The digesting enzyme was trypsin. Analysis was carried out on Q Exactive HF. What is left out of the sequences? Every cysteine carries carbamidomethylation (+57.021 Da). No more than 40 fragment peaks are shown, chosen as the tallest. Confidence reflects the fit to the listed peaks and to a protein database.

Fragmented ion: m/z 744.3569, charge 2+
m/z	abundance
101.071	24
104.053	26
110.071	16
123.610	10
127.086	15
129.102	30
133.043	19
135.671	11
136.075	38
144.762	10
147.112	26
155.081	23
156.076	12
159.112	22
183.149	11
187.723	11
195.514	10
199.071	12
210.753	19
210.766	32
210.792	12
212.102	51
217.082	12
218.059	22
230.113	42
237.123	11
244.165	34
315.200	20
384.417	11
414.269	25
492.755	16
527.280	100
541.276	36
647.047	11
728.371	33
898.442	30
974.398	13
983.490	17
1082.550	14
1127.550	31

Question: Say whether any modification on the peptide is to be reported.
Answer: No modifications to list.

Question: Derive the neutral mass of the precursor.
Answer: The expression (m/z − 1.00728) × 2 evaluates to 1486.699 Da.

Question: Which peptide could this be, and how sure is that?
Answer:
1) ASAMTQEEIPDAPK | 99%

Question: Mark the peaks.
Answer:
101.071	imm(Q)
104.053	imm(M)
129.102	y1-H2O+
147.112	y1+
212.102	b3-H2O+
230.113	b3+
244.165	y2+
315.200	y3+
527.280	y5+
898.442	y8+
1127.550	y10+

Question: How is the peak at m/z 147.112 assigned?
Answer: m/z 147.112 corresponds to y1+, i.e. the last residue (K), charge 1+.

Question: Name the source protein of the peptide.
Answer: Uncharacterized protein LOC116293578 (LOC116293578, A0A6P8HWC7, Actinia tenebrosa), residues 1289 to 1302.

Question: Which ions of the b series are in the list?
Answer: b3.